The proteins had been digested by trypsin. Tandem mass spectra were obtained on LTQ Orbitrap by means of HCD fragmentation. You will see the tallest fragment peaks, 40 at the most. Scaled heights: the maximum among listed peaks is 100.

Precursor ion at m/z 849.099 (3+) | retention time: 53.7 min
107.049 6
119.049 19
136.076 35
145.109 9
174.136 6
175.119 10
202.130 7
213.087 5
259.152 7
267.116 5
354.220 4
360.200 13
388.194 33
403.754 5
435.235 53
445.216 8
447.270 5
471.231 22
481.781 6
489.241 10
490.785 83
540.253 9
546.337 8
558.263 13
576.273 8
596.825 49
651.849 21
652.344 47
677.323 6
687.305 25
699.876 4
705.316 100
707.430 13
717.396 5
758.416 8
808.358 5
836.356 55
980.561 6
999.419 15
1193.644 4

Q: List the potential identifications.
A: [iTRAQ4plex]-GGETSEMYLIQPDSSVK[iTRAQ4plex]PYR
Reliability: 0.99

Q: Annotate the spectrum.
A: y1 175.119, y3 435.235, y4 707.430, y4(2+) 354.220, y5(2+) 403.754, y6(2+) 447.270, y7 980.561, y7(2+) 490.785, y9(2+) 596.825, y11(2+) 717.396, b1 202.130, b2 259.152, b3 388.194, b4 489.241, b5 576.273, b6 705.316, b7 836.356, b8 999.419, y7-18(2+) 481.781, y10-18(2+) 651.849, y10-17(2+) 652.344, b4-18 471.231, b5-18 558.263, b6-18 687.305, a1 174.136, a3 360.200, a6 677.323, a7 808.358, PD internal 213.087, SSVK[iTRAQ4plex] internal 546.337, PDSSVK[iTRAQ4plex] internal 758.416, imm(Y) 136.076, tag ion 145.109

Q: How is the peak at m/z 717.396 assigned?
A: The identity of the m/z 717.396 peak is y11(2+): the last 11 residues (IQPDSSVKPYR), charge 2+.